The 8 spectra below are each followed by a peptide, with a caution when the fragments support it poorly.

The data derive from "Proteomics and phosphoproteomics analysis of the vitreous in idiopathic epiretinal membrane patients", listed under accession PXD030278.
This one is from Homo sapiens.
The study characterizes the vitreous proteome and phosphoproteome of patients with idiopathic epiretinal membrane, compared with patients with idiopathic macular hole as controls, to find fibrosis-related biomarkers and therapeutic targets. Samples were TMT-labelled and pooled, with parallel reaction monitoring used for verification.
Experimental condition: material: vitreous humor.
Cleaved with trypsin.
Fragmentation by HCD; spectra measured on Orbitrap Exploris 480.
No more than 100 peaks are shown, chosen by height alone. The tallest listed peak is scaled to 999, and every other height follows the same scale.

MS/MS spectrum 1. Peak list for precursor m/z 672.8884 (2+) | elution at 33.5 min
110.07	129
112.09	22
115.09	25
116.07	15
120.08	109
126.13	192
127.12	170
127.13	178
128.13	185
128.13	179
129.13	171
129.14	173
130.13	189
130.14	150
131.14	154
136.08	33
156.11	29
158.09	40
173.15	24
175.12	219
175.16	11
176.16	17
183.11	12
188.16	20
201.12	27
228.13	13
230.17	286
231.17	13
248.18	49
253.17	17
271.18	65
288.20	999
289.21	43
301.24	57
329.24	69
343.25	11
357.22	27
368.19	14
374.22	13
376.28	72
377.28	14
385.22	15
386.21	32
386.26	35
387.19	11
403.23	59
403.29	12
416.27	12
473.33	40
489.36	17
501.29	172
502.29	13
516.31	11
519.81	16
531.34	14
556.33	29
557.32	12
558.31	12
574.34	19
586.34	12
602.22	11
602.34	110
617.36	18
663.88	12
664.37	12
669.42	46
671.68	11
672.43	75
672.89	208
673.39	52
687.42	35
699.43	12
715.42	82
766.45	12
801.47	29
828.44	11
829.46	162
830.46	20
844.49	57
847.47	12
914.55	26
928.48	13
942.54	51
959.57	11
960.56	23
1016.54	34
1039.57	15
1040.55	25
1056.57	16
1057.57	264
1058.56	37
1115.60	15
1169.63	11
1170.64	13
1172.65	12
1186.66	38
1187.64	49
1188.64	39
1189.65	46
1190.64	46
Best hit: (+229.16)-VGDTLNLN(+0.98)LR
Match confidence: confident, 99%
Mods: a TMT 6/10/11-plex tag on the N-terminus and deamidation on N8
Monoisotopic mass: 1343.7612 Da
Error: +0.8 ppm
Matched intensity: 77%
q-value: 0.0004
Interpreted peaks: 175.12 y1, 288.20 y2, 403.23 y3, 844.49 y7, 1016.54 y9, 329.24 b1, 386.26 b2, 501.29 b3, 602.34 b4, 715.42 b5, 829.46 b6, 942.54 b7, 1057.57 b8, 158.09 y1-NH3, 271.18 y2-NH3, 385.22 y3-H2O, 1039.57 b8-H2O, 1040.55 b8-NH3, 301.24 a1, 574.34 a4, 687.42 a5, 801.47 a6, 914.55 a7, 663.88 precursor-H2O^2+, 672.89 precursor^2+, 228.13 int LN, 387.19 int GDTL, 112.09 imm(R-NH3), 230.17 intact tag, 126.13 reporter ion, 127.12 reporter ion, 127.13 reporter ion, 128.13 reporter ion, 128.13 reporter ion, 129.13 reporter ion, 129.14 reporter ion, 130.13 reporter ion, 130.14 reporter ion, 131.14 reporter ion, 231.17 intact tag isotope, 289.21 y2 isotope, 502.29 b3 isotope, 673.39 precursor^2+ isotope

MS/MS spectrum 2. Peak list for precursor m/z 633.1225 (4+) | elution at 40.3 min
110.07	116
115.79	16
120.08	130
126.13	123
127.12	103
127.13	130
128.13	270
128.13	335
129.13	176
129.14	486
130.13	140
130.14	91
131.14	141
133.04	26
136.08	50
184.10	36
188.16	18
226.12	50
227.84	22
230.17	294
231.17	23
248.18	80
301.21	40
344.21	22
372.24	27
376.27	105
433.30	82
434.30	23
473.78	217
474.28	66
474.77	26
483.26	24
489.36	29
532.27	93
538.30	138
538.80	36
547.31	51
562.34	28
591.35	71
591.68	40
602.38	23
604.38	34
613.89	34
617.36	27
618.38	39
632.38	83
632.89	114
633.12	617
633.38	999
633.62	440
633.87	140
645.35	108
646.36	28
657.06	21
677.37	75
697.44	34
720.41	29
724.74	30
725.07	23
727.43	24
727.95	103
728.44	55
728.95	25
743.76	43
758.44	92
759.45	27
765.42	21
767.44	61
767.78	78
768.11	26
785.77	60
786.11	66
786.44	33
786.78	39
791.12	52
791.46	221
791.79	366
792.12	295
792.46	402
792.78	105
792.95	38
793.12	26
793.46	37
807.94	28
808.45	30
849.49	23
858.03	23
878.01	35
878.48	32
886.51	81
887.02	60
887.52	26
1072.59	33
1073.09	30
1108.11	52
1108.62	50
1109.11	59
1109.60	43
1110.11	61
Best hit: no confident match

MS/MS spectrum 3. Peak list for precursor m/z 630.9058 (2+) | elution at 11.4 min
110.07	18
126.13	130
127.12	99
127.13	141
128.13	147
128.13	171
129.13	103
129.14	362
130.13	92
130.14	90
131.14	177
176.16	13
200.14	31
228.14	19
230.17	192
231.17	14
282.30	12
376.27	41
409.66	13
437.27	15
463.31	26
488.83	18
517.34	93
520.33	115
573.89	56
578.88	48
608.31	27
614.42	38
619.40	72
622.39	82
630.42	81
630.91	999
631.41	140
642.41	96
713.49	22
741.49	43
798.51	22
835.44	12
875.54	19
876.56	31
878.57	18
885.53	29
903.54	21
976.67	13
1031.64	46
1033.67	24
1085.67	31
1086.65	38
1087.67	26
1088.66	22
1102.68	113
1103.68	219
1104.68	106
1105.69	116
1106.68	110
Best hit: NLGK(+229.16)VGSK(+229.16)
Match confidence: confident, 99%
Mods: a TMT 6/10/11-plex tag on K4 and a TMT 6/10/11-plex tag on K8
Monoisotopic mass: 1259.7967 Da
Error: +0.3 ppm
Matched intensity: 76%
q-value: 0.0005
Interpreted peaks: 376.27 y1, 463.31 y2, 520.33 y3, 619.40 y4, 976.67 y5, 488.83 y5^2+, 1033.67 y6, 517.34 y6^2+, 573.89 y7^2+, 228.14 b2, 642.41 b4, 741.49 b5, 798.51 b6, 885.53 b7, 200.14 a2, 614.42 a4, 713.49 a5, 622.39 precursor-NH3^2+, 630.91 precursor^2+, 230.17 intact tag, 126.13 reporter ion, 127.12 reporter ion, 127.13 reporter ion, 128.13 reporter ion, 128.13 reporter ion, 129.13 reporter ion, 129.14 reporter ion, 130.13 reporter ion, 130.14 reporter ion, 131.14 reporter ion, 231.17 intact tag isotope, 631.41 precursor^2+ isotope

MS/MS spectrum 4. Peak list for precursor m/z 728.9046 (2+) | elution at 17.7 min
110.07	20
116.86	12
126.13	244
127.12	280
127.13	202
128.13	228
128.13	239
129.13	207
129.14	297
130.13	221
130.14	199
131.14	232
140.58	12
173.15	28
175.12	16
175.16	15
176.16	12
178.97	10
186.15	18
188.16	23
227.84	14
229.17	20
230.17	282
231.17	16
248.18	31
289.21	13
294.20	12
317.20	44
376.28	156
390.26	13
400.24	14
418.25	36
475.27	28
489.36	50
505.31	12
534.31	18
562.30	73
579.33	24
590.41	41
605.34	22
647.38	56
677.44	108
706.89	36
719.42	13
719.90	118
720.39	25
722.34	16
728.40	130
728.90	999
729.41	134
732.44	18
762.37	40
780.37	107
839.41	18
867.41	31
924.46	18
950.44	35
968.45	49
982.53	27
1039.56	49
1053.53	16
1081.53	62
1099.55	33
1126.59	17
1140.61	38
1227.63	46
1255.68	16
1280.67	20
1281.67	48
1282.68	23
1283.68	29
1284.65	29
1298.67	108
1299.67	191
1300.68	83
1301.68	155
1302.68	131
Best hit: (+229.16)-STGSW(+31.99)STLK(+229.16)
Match confidence: fairly confident, 90%
Mods: a TMT 6/10/11-plex tag on the N-terminus, dioxidation on W5 and a TMT 6/10/11-plex tag on K9
Monoisotopic mass: 1455.7975 Da
Error: -2.0 ppm
Matched intensity: 76%
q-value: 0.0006
Interpreted peaks: 376.28 y1, 489.36 y2, 590.41 y3, 677.44 y4, 982.53 y6, 1039.56 y7, 1140.61 y8, 317.20 b1, 418.25 b2, 475.27 b3, 562.30 b4, 780.37 b5, 867.41 b6, 968.45 b7, 1081.53 b8, 400.24 b2-H2O, 762.37 b5-H2O, 950.44 b7-H2O, 289.21 a1, 390.26 a2, 534.31 a4, 839.41 a6, 1053.53 a8, 719.90 precursor-H2O^2+, 728.90 precursor^2+, 230.17 intact tag, 126.13 reporter ion, 127.12 reporter ion, 127.13 reporter ion, 128.13 reporter ion, 128.13 reporter ion, 129.13 reporter ion, 129.14 reporter ion, 130.13 reporter ion, 130.14 reporter ion, 131.14 reporter ion, 231.17 intact tag isotope, 729.41 precursor^2+ isotope

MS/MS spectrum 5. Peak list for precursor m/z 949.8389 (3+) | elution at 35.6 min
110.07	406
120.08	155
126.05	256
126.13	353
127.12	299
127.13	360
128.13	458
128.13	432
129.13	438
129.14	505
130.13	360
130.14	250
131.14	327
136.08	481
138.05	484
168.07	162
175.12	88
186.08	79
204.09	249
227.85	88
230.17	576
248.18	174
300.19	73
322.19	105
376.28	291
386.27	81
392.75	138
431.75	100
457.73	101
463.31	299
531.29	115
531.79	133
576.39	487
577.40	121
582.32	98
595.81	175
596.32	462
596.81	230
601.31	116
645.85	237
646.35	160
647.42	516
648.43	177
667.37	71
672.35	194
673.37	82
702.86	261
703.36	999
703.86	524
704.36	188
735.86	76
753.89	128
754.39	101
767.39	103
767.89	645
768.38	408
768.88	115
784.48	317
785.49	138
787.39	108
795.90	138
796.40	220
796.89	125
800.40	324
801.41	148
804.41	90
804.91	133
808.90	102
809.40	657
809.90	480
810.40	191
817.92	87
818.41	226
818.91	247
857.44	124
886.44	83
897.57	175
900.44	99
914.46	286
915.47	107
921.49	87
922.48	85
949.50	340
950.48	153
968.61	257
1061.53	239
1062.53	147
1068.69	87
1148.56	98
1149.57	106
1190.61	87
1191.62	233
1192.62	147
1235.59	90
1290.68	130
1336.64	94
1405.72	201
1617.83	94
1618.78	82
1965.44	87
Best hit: (+229.16)-Q(+0.98)QNAQGGFSSTQDTVVALHALSK(+229.16) picked at isotope +1
Match confidence: fairly confident, 90%
Mods: a TMT 6/10/11-plex tag on the N-terminus, deamidation on Q1 and a TMT 6/10/11-plex tag on K23
Monoisotopic mass: 2845.4976 Da
Matched intensity: 46%
Interpreted peaks: 376.28 y1, 463.31 y2, 576.39 y3, 647.42 y4, 784.48 y5, 392.75 y5^2+, 897.57 y6, 968.61 y7, 601.31 b3, 672.35 b4, 800.40 b5, 857.44 b6, 914.46 b7, 1061.53 b8, 1148.56 b9, 1235.59 b10, 1336.64 b11, 949.50 precursor^3+, 322.19 int ALH, 110.07 imm(H), 120.08 imm(F), 230.17 intact tag, 126.13 reporter ion, 127.12 reporter ion, 127.13 reporter ion, 128.13 reporter ion, 128.13 reporter ion, 129.13 reporter ion, 129.14 reporter ion, 130.13 reporter ion, 130.14 reporter ion, 131.14 reporter ion, 577.40 y3 isotope, 648.43 y4 isotope, 785.49 y5 isotope, 801.41 b5 isotope, 915.47 b7 isotope, 1062.53 b8 isotope, 1149.57 b9 isotope

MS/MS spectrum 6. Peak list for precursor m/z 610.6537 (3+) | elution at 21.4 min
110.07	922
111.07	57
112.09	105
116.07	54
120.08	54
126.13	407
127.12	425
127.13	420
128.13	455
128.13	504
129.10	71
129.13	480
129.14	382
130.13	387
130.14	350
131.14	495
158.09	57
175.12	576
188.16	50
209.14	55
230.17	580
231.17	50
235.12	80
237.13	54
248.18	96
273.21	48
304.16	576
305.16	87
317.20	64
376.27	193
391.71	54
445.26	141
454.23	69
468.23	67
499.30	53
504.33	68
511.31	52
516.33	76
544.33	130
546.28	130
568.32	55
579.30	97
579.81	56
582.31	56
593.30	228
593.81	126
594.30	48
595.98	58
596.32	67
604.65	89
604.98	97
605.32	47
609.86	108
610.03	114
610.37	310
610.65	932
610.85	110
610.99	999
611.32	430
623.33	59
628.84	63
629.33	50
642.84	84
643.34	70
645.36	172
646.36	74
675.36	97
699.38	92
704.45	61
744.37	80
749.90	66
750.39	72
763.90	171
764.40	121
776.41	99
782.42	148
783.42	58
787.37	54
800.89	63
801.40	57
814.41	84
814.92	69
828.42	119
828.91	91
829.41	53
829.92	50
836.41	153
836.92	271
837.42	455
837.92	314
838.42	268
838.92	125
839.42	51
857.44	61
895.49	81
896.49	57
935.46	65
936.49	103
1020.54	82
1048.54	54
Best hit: none found

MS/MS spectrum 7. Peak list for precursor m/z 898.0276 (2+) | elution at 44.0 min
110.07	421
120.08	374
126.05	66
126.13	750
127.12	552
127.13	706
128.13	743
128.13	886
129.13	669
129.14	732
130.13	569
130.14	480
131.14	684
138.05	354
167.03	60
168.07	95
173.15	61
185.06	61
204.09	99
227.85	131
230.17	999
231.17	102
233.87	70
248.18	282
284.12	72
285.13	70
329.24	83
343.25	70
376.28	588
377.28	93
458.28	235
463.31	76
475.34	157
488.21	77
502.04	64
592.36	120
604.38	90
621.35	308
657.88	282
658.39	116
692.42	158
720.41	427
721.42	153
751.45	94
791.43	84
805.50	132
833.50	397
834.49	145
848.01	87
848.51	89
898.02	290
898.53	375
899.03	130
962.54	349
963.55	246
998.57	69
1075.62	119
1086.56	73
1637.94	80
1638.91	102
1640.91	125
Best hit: (+229.16)-K(+100.02)YVLPNFEVK(+229.16)
Match confidence: fairly confident, 90%
Mods: a TMT 6/10/11-plex tag on the N-terminus, succinylation on K1 and a TMT 6/10/11-plex tag on K10
Monoisotopic mass: 1794.0333 Da
Error: +4.1 ppm
Matched intensity: 79%
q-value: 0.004
Interpreted peaks: 376.28 y1, 475.34 y2, 604.38 y3, 751.45 y4, 962.54 y6, 1075.62 y7, 458.28 b1, 621.35 b2, 720.41 b3, 833.50 b4, 692.42 a3, 805.50 a4, 898.02 precursor^2+, 120.08 imm(F), 230.17 intact tag, 126.13 reporter ion, 127.12 reporter ion, 127.13 reporter ion, 128.13 reporter ion, 128.13 reporter ion, 129.13 reporter ion, 129.14 reporter ion, 130.13 reporter ion, 130.14 reporter ion, 131.14 reporter ion, 231.17 intact tag isotope, 377.28 y1 isotope, 721.42 b3 isotope, 834.49 b4 isotope, 898.53 precursor^2+ isotope, 899.03 precursor^2+ 2nd isotope, 963.55 y6 isotope

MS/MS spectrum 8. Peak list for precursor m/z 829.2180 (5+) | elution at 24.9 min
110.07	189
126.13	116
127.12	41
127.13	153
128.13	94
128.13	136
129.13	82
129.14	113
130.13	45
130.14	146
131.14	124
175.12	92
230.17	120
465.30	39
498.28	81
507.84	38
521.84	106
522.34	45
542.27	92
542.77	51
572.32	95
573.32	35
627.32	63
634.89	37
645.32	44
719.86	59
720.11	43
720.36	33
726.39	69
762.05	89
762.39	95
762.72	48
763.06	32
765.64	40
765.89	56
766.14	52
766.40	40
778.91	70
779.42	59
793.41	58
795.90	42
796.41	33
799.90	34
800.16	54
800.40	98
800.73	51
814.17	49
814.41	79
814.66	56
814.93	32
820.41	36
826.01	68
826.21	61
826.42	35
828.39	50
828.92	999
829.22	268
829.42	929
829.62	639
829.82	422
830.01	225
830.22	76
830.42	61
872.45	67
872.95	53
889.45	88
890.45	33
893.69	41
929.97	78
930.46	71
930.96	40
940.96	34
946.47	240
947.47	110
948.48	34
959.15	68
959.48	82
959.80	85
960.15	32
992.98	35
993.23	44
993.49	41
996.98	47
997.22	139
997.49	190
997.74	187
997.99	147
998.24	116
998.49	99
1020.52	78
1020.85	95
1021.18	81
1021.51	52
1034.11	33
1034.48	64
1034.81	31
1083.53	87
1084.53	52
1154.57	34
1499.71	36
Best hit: none found